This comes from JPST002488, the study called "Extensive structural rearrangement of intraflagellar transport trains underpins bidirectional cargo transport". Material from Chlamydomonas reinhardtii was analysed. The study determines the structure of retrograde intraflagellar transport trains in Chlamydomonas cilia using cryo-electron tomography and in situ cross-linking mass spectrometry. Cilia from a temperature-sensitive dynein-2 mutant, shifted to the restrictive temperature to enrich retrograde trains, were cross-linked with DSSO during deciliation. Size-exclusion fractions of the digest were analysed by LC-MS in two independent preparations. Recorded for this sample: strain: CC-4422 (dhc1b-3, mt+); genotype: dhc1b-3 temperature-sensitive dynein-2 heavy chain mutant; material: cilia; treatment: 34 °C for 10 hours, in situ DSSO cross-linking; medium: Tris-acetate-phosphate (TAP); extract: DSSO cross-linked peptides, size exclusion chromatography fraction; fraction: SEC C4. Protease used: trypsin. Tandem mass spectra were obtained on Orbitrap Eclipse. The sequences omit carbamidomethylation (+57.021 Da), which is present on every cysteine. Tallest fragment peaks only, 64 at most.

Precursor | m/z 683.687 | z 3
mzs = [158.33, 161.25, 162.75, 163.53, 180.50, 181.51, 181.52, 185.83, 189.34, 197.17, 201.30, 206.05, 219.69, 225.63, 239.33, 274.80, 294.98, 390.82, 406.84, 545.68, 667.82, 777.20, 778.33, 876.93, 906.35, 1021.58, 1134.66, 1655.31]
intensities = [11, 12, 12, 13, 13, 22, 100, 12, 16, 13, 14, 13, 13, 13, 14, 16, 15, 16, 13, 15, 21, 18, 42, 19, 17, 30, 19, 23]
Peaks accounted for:
ion	m/z
y6	778.33
b9	1021.58
b10 +L	1134.66
What it could be:
1. VRPVVNQVELHPMCSQR | low, 60%
2. anything else | low, 40%
Measured neutral mass: 2048.039 Da